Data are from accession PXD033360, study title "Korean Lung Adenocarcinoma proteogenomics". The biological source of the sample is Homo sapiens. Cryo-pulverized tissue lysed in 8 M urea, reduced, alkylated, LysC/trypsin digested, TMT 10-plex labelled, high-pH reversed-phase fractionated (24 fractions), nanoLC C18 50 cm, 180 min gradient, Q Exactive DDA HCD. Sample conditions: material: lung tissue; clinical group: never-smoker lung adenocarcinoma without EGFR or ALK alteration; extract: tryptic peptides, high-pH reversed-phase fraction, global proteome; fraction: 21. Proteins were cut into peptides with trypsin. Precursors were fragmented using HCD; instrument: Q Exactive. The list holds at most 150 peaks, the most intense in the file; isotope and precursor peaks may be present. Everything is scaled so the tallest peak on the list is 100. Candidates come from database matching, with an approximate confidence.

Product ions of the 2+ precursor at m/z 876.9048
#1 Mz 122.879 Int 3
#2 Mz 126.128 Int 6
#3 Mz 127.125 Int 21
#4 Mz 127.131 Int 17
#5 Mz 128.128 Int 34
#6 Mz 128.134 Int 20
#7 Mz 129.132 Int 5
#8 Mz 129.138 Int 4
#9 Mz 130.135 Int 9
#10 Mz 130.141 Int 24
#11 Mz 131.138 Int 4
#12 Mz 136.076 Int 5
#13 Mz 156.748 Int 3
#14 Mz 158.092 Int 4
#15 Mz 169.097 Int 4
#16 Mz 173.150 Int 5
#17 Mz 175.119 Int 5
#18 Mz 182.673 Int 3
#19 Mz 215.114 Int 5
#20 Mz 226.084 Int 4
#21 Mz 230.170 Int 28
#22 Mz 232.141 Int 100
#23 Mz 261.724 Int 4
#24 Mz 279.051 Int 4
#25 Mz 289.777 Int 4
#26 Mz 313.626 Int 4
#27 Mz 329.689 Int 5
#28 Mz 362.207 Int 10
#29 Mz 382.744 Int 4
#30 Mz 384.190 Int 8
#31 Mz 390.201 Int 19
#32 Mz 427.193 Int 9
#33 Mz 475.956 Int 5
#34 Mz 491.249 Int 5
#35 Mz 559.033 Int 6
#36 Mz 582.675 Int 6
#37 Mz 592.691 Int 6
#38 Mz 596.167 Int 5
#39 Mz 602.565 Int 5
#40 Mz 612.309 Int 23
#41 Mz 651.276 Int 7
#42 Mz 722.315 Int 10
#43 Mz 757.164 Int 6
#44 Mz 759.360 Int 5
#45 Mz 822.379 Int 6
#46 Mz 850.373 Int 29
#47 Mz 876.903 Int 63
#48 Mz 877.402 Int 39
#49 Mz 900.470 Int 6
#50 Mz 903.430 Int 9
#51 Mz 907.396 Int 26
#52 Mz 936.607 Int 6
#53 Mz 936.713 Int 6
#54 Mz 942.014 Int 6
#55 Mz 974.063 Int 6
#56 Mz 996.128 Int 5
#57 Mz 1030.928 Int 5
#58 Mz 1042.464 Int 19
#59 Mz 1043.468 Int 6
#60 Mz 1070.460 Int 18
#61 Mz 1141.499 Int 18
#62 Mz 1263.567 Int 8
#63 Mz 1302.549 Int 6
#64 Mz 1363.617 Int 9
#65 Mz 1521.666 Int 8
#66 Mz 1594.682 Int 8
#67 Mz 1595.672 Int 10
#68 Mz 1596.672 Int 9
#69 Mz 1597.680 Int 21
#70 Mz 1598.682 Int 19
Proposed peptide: (tmt)-C(cam)TC(cam)AQGYAPAPDGR (prob. 99%)
Calculated mass: 1751.7922 Da
Error: +1.6 ppm
Matched intensity: 74%
Cleavages seen: 10 of 13
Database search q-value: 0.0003
Species: Homo sapiens
Order not shown by the fragments: P9-D12
Marked peaks:
ion	m/z
tag reporter	126.128
tag reporter	127.125
tag reporter	127.131
tag reporter	128.128
tag reporter	128.134
tag reporter	129.132
tag reporter	129.138
tag reporter	130.135
tag reporter	130.141
tag reporter	131.138
imm. Y	136.076
y1-NH3	158.092
int(AP)	169.097
y1	175.119
y2-NH3	215.114
intact tag	230.170
y2	232.141
a1	362.207
b1	390.201
y4-NH3	427.193
b2	491.249
y6	612.309
b3	651.276
b4	722.315
a5	822.379
b5	850.373
parent++	876.903
parent++ iso1	877.402
y9	903.430
b6	907.396
a7	1042.464
a7 iso1	1043.468
b7	1070.460
b8	1141.499
y13	1363.617
b12	1521.666